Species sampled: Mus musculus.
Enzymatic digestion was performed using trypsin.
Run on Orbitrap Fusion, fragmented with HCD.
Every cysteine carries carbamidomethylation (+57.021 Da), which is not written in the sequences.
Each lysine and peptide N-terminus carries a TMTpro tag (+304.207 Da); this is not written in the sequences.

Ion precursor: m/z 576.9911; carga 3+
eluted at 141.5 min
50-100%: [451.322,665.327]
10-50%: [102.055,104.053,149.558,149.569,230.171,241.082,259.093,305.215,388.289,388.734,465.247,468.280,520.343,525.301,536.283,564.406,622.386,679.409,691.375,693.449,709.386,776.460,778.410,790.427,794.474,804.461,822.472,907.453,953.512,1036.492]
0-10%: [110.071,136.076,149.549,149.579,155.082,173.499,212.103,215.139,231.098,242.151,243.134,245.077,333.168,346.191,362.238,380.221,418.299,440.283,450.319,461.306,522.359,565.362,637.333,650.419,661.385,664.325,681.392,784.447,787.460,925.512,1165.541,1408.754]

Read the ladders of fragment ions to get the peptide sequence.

Precursor record: m/z 576.9911 | charge 3+ | neutral mass 1727.951 Da.

y ladder as read from the C-terminus, with water plus a proton (19.018) as the base:
y1 451.322: +432.304 = K(+304.21)
y2 565.362: +114.040 = N
y3 622.386: +57.024 = G
y4 679.409: +57.023 = G
y5 776.460: +97.051 = P
From the last y ion to the whole peptide (MH+): 952.50 = a gap, left open

From a start of one proton (1.007), the b ions read from the N-terminal end:
b1 468.280: +467.273 = Y with the terminal +304.21
b2 525.301: +57.021 = G
b4 709.386: +184.085 = a gap, perhaps P + S
b5 822.472: +113.086 = L/I
b6 953.512: +131.040 = M

So far the sequence reads YG[gap 184.085]LMPGGNK, with masses in place of the unread parts. L = Leu or Ile.

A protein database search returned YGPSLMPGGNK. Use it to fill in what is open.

The gap of 184.085 is PS, calculated 184.085.
The peptide's calculated mass is 1727.953 Da.

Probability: 99%
Labelled peaks:
451.322 → y1
822.472 → b5
776.460 → y5
388.734 → y5^2
709.386 → b4
691.375 → b4-18
679.409 → y4
305.215 → whole tag
794.474 → a5
525.301 → b2
104.053 → immonium M
622.386 → y3
468.280 → b1
953.512 → b6
804.461 → b5-18
136.076 → immonium Y
155.082 → int. GP
681.392 → a4
565.362 → y2
212.103 → int. PGG
925.512 → a6
380.221 → y5-17^2
440.283 → a1
Another precursor seems to contribute: CAELEEELK [z=3] - b2 536.283, y2 564.406, b3 665.327, y3 693.449, b4 778.410, b5 907.453, b6 1036.492, b7 1165.541